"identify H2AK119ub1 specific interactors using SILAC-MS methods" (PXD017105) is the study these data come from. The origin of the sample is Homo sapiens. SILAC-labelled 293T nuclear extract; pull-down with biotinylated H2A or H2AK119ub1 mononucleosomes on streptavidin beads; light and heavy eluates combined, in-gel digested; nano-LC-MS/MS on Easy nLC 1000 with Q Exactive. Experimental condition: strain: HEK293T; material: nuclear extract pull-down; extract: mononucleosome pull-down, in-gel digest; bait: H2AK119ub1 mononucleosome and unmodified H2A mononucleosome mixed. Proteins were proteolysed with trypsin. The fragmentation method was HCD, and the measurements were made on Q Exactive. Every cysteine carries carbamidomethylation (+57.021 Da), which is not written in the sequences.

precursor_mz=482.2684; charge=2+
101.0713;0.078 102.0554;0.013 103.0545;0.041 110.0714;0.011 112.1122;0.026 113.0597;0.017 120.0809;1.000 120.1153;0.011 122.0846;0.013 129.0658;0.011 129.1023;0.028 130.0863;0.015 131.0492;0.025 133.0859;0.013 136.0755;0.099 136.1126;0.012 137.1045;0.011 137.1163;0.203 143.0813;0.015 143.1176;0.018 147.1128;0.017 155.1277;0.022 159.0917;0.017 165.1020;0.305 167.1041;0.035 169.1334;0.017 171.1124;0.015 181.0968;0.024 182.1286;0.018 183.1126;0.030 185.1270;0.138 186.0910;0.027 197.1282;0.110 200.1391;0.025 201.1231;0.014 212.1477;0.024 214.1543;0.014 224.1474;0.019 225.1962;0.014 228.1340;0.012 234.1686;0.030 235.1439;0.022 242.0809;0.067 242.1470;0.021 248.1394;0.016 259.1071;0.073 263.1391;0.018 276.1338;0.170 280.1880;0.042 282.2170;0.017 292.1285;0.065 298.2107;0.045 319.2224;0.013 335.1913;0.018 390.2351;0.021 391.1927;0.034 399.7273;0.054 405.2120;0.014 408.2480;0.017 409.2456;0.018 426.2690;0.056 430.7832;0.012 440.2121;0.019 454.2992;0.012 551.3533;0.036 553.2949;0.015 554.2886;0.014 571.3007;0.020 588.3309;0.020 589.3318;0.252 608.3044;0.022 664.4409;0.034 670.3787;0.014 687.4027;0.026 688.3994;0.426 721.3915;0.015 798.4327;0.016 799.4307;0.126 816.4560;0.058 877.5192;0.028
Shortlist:
1. FQVYQLR(+10.01) (0.99)
Molecular formula: C39[13C]6H68N8[15N]4O11
Theoretical neutral mass: 962.5213 Da
Cleavages seen: 6 of 6
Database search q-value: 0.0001
Source protein: DNA-directed RNA polymerase I subunit RPA1 (POLR1A, O95602)
Position in protein: 1312-1318
Taxon: Homo sapiens
Order not fixed by the main ion series: none
Labelled peaks:
101.07  imm. Q
120.08  imm. F
136.08  imm. Y
185.13  y1
200.14  int(QV-CO)
214.15  int(QL-CO)
228.13  int(QV)
235.14  int(VY-CO)
242.15  int(QL)
248.14  a2
259.11  b2-NH3
263.14  int(VY)
276.13  b2
292.13  int(YQ)
298.21  y2
405.21  int(YQL)
409.25  y3-NH3
426.27  y3
589.33  y4
688.40  y5
799.43  y6-NH3
816.46  y6